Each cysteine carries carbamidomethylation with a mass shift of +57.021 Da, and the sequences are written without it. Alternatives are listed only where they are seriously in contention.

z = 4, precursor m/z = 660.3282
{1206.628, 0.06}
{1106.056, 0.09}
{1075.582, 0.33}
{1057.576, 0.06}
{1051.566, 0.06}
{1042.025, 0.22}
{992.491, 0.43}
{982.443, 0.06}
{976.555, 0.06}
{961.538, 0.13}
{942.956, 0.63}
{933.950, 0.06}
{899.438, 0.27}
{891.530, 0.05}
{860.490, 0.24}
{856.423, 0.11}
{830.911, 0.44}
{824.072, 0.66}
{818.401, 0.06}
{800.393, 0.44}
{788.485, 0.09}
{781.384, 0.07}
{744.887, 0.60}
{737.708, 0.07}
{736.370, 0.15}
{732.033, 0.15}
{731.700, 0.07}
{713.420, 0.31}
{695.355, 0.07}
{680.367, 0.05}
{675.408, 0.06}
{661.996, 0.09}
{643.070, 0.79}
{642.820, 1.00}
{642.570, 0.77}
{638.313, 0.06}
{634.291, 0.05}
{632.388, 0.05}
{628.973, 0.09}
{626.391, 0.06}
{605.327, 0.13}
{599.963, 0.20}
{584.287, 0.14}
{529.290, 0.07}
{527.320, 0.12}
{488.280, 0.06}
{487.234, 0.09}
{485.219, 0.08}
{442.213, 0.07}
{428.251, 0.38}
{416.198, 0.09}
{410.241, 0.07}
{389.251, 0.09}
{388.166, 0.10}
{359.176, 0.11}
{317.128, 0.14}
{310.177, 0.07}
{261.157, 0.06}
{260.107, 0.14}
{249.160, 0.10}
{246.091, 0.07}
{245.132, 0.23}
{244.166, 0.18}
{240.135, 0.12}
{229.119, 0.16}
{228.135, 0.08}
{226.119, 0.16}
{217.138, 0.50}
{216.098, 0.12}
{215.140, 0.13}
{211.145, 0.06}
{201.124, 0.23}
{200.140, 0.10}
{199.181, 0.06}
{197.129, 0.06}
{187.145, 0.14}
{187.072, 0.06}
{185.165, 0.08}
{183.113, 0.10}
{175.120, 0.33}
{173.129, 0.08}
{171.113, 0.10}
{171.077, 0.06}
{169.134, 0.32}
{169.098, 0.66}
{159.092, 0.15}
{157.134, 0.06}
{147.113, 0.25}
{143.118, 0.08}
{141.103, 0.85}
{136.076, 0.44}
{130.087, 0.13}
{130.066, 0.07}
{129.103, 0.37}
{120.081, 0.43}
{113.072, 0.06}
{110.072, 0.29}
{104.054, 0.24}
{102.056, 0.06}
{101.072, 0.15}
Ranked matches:
- APAGMQVVSHGDERPAWLMSETLR (confidence 0.99)
Elemental formula: C113H180N34O35S2; Monoisotopic mass: 2637.2792 Da; Mass error: +1.7 ppm; From protein: Chondroitin sulfate glucuronyltransferase (CHPF2, Q9P2E5); Location: 142-165; Organism: Homo sapiens
Fragment ions:
642.820: y23^4 iso1
141.103: a2
643.070: y23^4 iso2
642.570: y23^4
824.072: y22^3
169.098: b2
942.956: y16^2
744.887: y12^2
830.911: y14^2
800.393: y21^3
992.491: y17^2
175.120: y1
110.072: Imm-H
899.438: y15^2
104.054: Imm-M
1042.025: y18^2
599.963: y15^3
226.119: int PAG
159.092: Imm-W
736.370: y6
101.072: Imm-Q
317.128: int GMQ
260.107: int AGM
584.287: int PAGMQV
605.327: y5
240.135: b3
856.423: y23^3
359.176: int MQV
388.166: int AGMQ
628.973: y16^3
389.251: y3
416.198: int GMQV
1106.056: y19^2
661.996: y17^3
485.219: int PAGMQ
737.708: y19^3
781.384: y20^3
102.056: Imm-E
933.950: y16-H2O^2
680.367: y11^2

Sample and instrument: The sample was taken from Homo sapiens. Sample details: material: bladder tissue; method: LC-MS/MS, Q Exactive HF. Digested with trypsin. Fragmented by HCD.